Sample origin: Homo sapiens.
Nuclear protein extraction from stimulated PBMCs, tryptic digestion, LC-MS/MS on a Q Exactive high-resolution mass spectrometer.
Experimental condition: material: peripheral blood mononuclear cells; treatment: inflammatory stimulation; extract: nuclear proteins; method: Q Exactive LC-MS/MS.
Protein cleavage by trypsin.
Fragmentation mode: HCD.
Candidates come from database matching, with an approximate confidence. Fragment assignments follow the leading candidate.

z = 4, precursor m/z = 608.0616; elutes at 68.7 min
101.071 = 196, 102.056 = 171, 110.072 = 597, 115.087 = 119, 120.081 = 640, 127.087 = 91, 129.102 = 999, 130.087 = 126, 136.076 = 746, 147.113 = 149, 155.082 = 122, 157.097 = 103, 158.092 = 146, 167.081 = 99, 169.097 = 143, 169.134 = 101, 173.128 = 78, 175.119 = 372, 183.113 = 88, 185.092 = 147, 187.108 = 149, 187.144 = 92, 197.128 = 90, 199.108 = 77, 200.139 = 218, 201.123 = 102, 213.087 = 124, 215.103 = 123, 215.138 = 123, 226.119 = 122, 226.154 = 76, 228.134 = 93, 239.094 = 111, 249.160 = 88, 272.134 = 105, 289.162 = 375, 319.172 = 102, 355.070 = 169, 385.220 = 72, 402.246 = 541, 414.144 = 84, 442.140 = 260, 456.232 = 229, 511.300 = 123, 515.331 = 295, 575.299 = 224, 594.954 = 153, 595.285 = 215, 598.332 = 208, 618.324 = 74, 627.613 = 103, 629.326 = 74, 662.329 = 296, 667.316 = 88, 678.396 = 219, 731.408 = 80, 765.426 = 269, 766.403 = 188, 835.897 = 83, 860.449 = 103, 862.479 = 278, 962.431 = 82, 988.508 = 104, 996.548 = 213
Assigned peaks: y1 175.119; y3 289.162; y4 402.246; y5 515.331; y6 678.396; y7 765.426; y8 862.479; b2 215.103; b6 629.326; y1-NH3 158.092; y3-NH3 272.134; y4-NH3 385.220; a2 187.108; internal-PS-CO 157.097; internal-PS-H2O 167.081; internal-PS 185.092; internal-KA 200.139; internal-PD 213.087; internal-LGG 228.134; immonium E 102.056; immonium H 110.072; immonium F 120.081; immonium Y 136.076
Peptide call: VDTNKAHPDNKAEFPSYLLGGR
P(correct): 90%
Monoisotopic mass: 2428.2135 Da; Backbone bonds with an ion: 9 of 21; Source protein: Nipped-B-like protein (NIPBL, Q6KC79); Precursor neutral mass: 2428.217 Da